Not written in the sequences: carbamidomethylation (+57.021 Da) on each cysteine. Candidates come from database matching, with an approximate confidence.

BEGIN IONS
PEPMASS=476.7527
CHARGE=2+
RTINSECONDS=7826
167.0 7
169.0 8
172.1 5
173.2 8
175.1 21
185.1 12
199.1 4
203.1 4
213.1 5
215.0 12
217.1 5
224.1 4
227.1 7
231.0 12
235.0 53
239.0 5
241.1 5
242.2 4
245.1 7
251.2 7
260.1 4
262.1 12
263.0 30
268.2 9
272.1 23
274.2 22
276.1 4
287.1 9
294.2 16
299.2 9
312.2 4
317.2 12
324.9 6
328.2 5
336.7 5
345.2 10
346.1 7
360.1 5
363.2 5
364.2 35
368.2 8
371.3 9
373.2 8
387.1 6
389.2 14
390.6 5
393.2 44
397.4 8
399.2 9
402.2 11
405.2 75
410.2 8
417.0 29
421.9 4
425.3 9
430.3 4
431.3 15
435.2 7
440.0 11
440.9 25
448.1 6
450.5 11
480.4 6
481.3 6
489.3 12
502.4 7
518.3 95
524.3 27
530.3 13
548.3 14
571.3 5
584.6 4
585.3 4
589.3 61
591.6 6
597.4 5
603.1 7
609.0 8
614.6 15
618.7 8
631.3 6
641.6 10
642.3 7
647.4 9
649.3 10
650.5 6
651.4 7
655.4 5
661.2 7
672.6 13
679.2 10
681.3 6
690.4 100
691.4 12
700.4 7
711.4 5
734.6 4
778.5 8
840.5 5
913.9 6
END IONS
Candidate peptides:
#1 DFTALMVR (prob. 99%)
Molecular formula: C42H69N11O12S
Mass error: +6.4 ppm
Share of listed intensity explained: 44%
Residues the ladder does not order: D1-F2
Labelled peaks:
175.1 y1
235.0 a2
245.1 b2-H2O
263.0 b2
274.2 y2
364.2 b3
405.2 y3
435.2 b4
518.3 y4
530.3 b5-H2O
548.3 b5
589.3 y5
651.4 a6
661.2 b6-H2O
679.2 b6
690.4 y6
691.4 y6 13C

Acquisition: Origin (species): Leishmania donovani. Recorded for this sample: strain: HU3; material: promastigote cells; time: mid-logarithmic growth phase; medium: RPMI with 10% fetal bovine serum and hemin. Digestion of the proteins employed trypsin. The mass spectrometer was LTQ Orbitrap Velos. Low-resolution MS/MS; allow 0.5 m/z on fragment masses.